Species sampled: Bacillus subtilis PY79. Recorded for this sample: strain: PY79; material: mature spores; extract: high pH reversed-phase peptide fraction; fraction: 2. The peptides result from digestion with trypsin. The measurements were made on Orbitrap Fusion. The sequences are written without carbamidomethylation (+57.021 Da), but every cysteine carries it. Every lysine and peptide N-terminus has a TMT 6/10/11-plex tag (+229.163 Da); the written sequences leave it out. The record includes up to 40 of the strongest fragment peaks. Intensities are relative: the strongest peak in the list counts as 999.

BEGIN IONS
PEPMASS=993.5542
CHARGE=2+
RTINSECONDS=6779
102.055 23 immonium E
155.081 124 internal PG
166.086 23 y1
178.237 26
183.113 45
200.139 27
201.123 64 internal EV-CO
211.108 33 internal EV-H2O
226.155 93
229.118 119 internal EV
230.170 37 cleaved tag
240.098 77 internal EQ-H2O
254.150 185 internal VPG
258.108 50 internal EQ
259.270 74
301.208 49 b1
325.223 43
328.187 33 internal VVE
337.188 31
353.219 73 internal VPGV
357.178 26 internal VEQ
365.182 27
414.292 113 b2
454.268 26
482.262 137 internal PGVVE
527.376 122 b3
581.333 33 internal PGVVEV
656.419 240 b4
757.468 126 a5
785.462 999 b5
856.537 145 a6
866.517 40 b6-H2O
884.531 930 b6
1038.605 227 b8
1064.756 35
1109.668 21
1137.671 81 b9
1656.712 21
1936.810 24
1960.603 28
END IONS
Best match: ALLEEVPGVVEVEQVF
P(correct): 99%
PTMs: only the fixed ones
Formula: C89[13C]4H149N18[15N]O28
Calculated monoisotopic mass: 1985.0924 Da
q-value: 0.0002
Protein match: Putative nitrogen fixation protein YutI (yutI, O32119)
Measured neutral mass: 1985.094 Da